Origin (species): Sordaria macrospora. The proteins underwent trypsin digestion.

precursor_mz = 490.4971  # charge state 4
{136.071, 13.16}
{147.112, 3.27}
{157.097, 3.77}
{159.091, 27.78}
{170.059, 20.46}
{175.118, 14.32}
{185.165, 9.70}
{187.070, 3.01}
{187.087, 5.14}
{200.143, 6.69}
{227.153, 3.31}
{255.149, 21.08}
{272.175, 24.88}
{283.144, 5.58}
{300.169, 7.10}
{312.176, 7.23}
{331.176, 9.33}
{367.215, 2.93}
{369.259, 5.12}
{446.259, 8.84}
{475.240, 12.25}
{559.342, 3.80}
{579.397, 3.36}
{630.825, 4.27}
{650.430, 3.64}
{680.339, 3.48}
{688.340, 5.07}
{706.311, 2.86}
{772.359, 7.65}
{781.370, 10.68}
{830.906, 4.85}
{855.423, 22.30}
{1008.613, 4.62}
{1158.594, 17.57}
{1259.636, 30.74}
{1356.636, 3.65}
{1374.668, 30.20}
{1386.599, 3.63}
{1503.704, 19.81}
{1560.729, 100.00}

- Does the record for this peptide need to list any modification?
  Negative.

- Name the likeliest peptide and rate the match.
  WLVGEDTFRPPWYHR
Probability: 0.99

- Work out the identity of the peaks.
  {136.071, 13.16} ?
{147.112, 3.27} ?
{157.097, 3.77} VG internal
{159.091, 27.78} immonium W
{170.059, 20.46} ?
{175.118, 14.32} y1
{185.165, 9.70} ?
{187.070, 3.01} GE internal
{187.087, 5.14} ?
{200.143, 6.69} ?
{227.153, 3.31} ?
{255.149, 21.08} ?
{272.175, 24.88} a2
{283.144, 5.58} ?
{300.169, 7.10} b2
{312.176, 7.23} y2
{331.176, 9.33} ?
{367.215, 2.93} ?
{369.259, 5.12} ?
{446.259, 8.84} ?
{475.240, 12.25} y3
{559.342, 3.80} ?
{579.397, 3.36} ?
{630.825, 4.27} ?
{650.430, 3.64} ?
{680.339, 3.48} ?
{688.340, 5.07} ?
{706.311, 2.86} ?
{772.359, 7.65} y12-NH3^2
{781.370, 10.68} ?
{830.906, 4.85} ?
{855.423, 22.30} y6
{1008.613, 4.62} ?
{1158.594, 17.57} y8
{1259.636, 30.74} y9
{1356.636, 3.65} ?
{1374.668, 30.20} y10
{1386.599, 3.63} ?
{1503.704, 19.81} y11
{1560.729, 100.00} y12

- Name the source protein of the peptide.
  homogentisate 1,2-dioxygenase (SMACR_00712, A0A8S8ZWT7), residues 338 to 352.